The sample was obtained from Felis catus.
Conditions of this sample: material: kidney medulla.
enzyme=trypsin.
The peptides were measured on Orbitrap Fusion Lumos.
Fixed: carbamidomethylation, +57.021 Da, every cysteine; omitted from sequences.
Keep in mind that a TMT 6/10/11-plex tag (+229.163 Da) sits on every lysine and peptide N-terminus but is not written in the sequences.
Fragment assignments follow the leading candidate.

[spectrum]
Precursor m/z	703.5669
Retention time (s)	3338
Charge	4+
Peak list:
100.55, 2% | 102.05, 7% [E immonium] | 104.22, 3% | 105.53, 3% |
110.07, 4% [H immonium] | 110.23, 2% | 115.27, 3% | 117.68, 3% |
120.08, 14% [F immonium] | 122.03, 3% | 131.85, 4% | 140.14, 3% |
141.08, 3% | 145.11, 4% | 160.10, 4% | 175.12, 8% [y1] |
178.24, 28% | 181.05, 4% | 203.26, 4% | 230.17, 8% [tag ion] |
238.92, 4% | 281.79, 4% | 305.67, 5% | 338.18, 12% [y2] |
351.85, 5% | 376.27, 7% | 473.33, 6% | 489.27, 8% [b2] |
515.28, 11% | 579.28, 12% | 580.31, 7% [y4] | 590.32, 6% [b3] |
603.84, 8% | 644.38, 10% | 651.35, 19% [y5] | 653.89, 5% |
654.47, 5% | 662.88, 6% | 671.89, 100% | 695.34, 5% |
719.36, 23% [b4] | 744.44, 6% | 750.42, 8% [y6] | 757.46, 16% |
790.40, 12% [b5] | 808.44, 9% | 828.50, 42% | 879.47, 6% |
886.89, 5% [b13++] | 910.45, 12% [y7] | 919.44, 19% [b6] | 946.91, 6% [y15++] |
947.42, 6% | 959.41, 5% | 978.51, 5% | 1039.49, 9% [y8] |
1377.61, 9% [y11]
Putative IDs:
- VCTEAEFACHSHNECVALEYR (99%)
Modifications: only the fixed ones | Monoisotopic mass: 2810.2414 Da | Explained intensity: 35% | Taxon: Felis catus | Precursor neutral mass: 2810.238 Da